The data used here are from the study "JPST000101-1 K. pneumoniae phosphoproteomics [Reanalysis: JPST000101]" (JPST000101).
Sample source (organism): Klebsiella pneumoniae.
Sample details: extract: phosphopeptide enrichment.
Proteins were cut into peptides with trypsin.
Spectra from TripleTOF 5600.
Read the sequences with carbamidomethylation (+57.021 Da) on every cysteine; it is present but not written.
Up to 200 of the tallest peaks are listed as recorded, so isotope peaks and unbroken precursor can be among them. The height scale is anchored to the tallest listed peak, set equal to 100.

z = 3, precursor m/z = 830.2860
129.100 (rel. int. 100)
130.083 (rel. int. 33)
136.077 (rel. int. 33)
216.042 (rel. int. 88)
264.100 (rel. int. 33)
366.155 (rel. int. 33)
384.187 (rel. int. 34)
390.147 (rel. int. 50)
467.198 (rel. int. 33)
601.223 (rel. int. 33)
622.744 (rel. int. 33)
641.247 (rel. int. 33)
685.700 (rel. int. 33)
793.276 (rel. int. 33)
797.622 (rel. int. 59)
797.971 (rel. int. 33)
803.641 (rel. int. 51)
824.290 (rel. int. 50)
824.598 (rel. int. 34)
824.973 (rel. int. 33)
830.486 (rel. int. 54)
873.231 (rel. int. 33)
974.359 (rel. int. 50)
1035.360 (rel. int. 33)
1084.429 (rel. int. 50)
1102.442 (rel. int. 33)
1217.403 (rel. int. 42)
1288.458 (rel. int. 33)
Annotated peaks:
390.147,y2
974.359,y6
1217.403,y7
601.223,b9^2
129.100,y1-H2O
793.276,y5-H2O
384.187,b4-NH3
797.622,precursor-H3PO4^3
824.290,precursor-H2O^3
824.598,precursor-NH3^3
136.077,imm(Y)
216.042,imm(Y(ph))
Assignment: KASNKY[+79.9663]GEY[+79.9663]AY[+79.9663]YEYEY[+79.9663]K (0.35) / KAS[+79.9663]NKYGEY[+79.9663]AY[+79.9663]YEYEY[+79.9663]K (0.15) / KAS[+79.9663]NKY[+79.9663]GEYAY[+79.9663]YEYEY[+79.9663]K (0.15) / KASNKY[+79.9663]GEY[+79.9663]AYY[+79.9663]EYEY[+79.9663]K (0.05)
These differ only in where the modification sits.
Observed mass: 2487.836 Da